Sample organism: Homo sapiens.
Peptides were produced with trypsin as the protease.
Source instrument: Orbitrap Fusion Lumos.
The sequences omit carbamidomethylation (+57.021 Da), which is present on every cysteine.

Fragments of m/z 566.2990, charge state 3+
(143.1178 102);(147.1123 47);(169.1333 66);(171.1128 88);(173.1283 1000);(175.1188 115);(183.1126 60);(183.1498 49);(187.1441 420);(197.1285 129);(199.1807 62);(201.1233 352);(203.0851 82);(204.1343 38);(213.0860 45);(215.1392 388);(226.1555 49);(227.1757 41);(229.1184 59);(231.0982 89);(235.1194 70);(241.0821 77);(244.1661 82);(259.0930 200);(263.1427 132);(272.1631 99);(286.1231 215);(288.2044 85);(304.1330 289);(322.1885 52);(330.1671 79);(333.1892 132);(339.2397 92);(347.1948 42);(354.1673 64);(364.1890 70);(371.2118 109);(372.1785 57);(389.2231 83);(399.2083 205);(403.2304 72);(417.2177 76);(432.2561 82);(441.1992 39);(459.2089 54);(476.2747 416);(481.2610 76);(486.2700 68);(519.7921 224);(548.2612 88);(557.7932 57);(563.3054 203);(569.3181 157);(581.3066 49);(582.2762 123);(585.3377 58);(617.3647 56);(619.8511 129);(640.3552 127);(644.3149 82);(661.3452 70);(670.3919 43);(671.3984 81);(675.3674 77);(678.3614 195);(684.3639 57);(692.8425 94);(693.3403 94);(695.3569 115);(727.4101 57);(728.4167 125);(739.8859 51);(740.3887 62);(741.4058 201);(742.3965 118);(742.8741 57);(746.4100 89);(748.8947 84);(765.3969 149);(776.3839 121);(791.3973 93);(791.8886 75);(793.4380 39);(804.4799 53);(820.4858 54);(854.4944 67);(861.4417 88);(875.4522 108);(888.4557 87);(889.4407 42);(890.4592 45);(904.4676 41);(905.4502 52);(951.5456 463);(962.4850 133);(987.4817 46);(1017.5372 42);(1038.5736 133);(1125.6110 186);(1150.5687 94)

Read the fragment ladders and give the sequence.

The precursor's neutral mass is 1695.875 Da, given m/z 566.2990 and charge 3+.

Start at 19.018 (water plus a proton) and follow the y series from the C-terminus:
y1 175.1188: +156.1010 = R
y3 333.1892: +158.0704 = a gap consistent with A + S, or G + T
y4 432.2561: +99.0669 = V
y5 569.3181: +137.0620 = H
y6 640.3552: +71.0371 = A
y7 741.4058: +101.0506 = T
y8 854.4944: +113.0886 = L/I
y9 951.5456: +97.0512 = P
y10 1038.5736: +87.0280 = S
y11 1125.6110: +87.0374 = S
The whole peptide (MH+) lies 571.27 above the last y ion, matching a gap, not read here

Here is the b series, read from the N-terminus and starting from a proton (1.007):
b2 201.1233: +200.1160 = a gap consistent with L/I + S, or T + V
b3 330.1671: +129.0438 = E
b4 459.2089: +129.0418 = E

The complement of y 1125.6110 lies 113.07 from b 459.2089: L/I

Putting the steps together: <200.1160>EELSSPLTAHV<158.0704>R. This is not a full sequence. I and L are not distinguished.

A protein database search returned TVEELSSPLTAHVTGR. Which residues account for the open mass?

Gap 200.1160 -> TV (200.116)
Gap 158.0704 -> TG (158.069)
Its calculated mass is 1695.879 Da, and the precursor gives 1695.875.

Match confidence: near certain
Marked peaks:
- 173.1283: a2
- 175.1188: y1
- 183.1126: b2-H2O
- 201.1233: b2
- 330.1671: b3
- 333.1892: y3
- 354.1673: internal EEL-H2O
- 372.1785: internal EEL
- 432.2561: y4
- 441.1992: b4-H2O
- 459.2089: b4
- 476.2747: y9^2
- 519.7921: y10^2
- 563.3054: y11^2
- 569.3181: y5
- 619.8511: y12^2
- 640.3552: y6
- 675.3674: y13-H2O^2
- 684.3639: y13^2
- 739.8859: y14-H2O^2
- 740.3887: y14-NH3^2
- 741.4058: y7
- 748.8947: y14^2
- 854.4944: y8
- 951.5456: y9
- 1038.5736: y10
- 1125.6110: y11